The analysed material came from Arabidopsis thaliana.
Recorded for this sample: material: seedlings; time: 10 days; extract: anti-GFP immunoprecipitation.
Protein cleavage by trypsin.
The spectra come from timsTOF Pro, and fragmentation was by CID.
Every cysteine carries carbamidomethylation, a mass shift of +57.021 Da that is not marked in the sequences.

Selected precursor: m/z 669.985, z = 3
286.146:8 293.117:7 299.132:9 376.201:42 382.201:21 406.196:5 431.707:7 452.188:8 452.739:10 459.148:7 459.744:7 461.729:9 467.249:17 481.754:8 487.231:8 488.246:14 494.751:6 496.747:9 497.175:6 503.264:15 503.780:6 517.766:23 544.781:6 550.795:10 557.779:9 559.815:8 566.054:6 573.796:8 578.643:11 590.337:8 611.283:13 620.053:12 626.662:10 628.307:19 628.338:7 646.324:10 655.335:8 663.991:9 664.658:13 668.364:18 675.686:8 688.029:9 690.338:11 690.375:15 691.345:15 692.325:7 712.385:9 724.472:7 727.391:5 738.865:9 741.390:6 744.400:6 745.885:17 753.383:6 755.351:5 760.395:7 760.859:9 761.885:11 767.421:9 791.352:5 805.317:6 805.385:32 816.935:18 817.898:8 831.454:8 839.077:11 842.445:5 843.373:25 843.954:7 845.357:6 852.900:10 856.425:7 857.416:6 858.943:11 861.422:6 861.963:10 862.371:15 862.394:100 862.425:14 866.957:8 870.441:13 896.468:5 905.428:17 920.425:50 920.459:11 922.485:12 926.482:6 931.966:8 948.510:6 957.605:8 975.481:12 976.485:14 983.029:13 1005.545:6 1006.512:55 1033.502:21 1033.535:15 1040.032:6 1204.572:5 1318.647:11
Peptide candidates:
* YENREVELLGDWQSGGR 0.90
Modifications: none
Formula: C86H130N26O30
Explained intensity: 20%
Peak annotations: b2 at 293.117; y4 at 376.201; y8 2+ at 431.707; b7-NH3 2+ at 452.188; y5-NH3 at 487.231; y9 2+ at 488.246; y10 2+ at 544.781; b9 2+ at 573.796; prec-H2O 3+ at 663.991; y6 at 690.338; y8-NH3 at 845.357; y8 at 862.371; b7 at 920.425; y9 at 975.481; y9 M+1 at 976.485; b8 at 1033.502; b11 at 1318.647